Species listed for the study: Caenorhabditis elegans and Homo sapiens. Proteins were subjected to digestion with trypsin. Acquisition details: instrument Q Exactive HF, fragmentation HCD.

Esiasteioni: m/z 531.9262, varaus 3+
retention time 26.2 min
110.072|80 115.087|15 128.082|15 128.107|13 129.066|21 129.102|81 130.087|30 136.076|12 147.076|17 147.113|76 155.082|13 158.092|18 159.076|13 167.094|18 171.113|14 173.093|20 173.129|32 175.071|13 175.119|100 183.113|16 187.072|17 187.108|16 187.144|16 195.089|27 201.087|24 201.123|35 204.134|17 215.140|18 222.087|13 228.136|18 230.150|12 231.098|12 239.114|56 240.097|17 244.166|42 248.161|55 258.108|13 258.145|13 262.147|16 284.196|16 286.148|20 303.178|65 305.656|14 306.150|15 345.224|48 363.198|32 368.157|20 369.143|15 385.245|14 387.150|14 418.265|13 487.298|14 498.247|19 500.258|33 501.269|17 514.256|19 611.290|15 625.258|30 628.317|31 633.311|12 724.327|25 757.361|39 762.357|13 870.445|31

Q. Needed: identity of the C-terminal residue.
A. Arginine, R.

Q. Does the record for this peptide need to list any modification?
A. No, none to report.

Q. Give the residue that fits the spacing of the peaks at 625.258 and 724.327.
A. The gap is 99.069, which matches valine (V), residue mass 99.068.

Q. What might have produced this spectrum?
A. THEEQVLEQHTSR
Chance of being right: 99%
Alternatives: nothing close

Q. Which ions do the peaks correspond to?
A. 110.072 (immonium H) | 158.092 (y1-NH3+) | 175.119 (y1+) | 239.114 (b2+) | 240.097 (b4-H2O++) | 305.656 (y5-H2O++) | 306.150 (y5-NH3++) | 363.198 (y3+) | 368.157 (b3+) | 369.143 (internal EEQ-H2O) | 387.150 (internal EEQ) | 498.247 (y12+++) | 500.258 (y4+) | 611.290 (y5-NH3+) | 625.258 (b5+) | 628.317 (y5+) | 724.327 (b6+) | 757.361 (y6+) | 870.445 (y7+)